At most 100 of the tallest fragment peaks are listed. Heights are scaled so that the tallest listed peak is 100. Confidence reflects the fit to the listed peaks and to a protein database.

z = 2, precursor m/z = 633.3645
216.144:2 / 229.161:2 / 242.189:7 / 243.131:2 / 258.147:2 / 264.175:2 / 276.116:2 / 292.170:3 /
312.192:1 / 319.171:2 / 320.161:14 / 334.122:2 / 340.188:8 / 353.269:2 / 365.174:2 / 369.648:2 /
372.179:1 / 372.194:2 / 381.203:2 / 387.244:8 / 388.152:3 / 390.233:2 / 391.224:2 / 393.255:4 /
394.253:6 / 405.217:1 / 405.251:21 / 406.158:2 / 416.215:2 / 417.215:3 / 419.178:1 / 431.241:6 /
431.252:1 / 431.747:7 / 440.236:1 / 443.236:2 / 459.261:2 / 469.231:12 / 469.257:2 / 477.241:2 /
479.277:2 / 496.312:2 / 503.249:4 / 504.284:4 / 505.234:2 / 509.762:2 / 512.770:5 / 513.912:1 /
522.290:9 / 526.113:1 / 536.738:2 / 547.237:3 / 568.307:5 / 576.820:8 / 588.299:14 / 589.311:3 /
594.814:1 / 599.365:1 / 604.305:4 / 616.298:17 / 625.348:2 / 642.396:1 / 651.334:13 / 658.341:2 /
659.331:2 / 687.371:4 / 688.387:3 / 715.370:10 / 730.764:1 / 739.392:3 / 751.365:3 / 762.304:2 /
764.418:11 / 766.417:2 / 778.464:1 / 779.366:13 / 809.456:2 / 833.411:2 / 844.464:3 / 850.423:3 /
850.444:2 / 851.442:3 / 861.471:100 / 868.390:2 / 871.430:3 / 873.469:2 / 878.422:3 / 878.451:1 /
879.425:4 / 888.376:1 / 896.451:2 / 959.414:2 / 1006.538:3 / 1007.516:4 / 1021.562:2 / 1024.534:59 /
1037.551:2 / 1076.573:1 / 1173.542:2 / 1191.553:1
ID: LKYPLEEFVK, firm, 99%
Modified residues: none; Error: +6.1 ppm; Backbone bonds with an ion: 7 of 9; Source protein: 4-aminobutyrate aminotransferase, mitochondrial (ABAT, P80404); Position in protein: 251-260; Species: Homo sapiens
Labelled peaks: y7 at 861.471, y8 at 1024.534, b3 at 405.251, int(PLEEF) at 616.298, y5 at 651.334, int(PLEE) at 469.231, y6 at 764.418, int(PLEEFV) at 715.370, y4 at 522.290, int(PLE) at 340.188, b3-18 at 387.244, y9^2 at 576.820, b2 at 242.189, y7^2 at 431.241, y8^2 at 512.770, y9-17^2 at 568.307, y3 at 393.255, int(YPLE) at 503.249, y8-17 at 1007.516, y4-18 at 504.284, int(EEF-18) at 388.152, y8-18 at 1006.538, b7 at 873.469, int(EEF) at 406.158, int(LEE) at 372.179

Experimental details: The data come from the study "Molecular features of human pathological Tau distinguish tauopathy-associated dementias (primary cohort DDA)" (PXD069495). Species sampled: Homo sapiens. Sample conditions: material: cerebral cortex; clinical group: chronic traumatic encephalopathy; extract: sarkosyl-insoluble fraction. Digestion of the proteins employed trypsin. Instrument | timsTOF Pro.